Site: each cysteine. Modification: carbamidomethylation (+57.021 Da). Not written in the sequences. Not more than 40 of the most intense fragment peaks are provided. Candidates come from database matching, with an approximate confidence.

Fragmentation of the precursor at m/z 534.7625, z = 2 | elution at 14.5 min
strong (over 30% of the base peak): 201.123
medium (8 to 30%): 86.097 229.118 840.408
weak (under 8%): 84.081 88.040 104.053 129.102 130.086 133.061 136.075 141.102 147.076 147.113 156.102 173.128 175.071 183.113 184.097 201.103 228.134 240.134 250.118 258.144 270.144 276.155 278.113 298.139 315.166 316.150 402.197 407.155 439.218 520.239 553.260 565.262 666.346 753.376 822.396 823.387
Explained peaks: y1 +K at 147.113 | y2 +E at 276.155 | y3 +Y at 439.218 | y4 +N at 553.260 | y5 +L at 666.346 | y6 +S at 753.376 | y7 +S at 840.408 | b2 +DI at 229.118 | b3 +S at 316.150 | y1-H2O at 129.102 | y1-NH3 at 130.086 | y2-H2O at 258.144 | y7-H2O at 822.396 | y7-NH3 at 823.387 | b3-H2O at 298.139 | a1 at 88.040 | a2 at 201.123 | internal-SS-CO at 147.076 | internal-SS at 175.071 | internal-LN at 228.134 | internal-NY-CO at 250.118 | internal-NY at 278.113 | internal-SLN at 315.166 | internal-SSLN at 402.197 | internal-NYE at 407.155 | internal-LNYE at 520.239 | Imm-K-NH3 at 84.081 | Imm-L/I at 86.097 | Imm-Y at 136.075
Putative peptide: DISSLNYEK [very high, 99%]
PTMs: none
Precursor mass error: -2.9 ppm
Explained intensity: 89%
Organism: Acetivibrio thermocellus

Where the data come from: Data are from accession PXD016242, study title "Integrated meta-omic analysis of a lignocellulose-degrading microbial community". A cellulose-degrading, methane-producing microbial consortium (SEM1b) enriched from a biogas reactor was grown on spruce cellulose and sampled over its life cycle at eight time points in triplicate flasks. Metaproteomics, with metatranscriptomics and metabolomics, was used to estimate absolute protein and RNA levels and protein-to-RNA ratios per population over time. Recorded for this sample: organism: SEM1b microbial consortium (Ruminiclostridium thermocellum, Coprothermobacter proteolyticus, Methanothermobacter thermautotrophicus and others); material: cells from culture; medium: spruce cellulose medium; time: 18 h. Digestion of the proteins employed trypsin. Instrument: Q Exactive (fragmentation by HCD).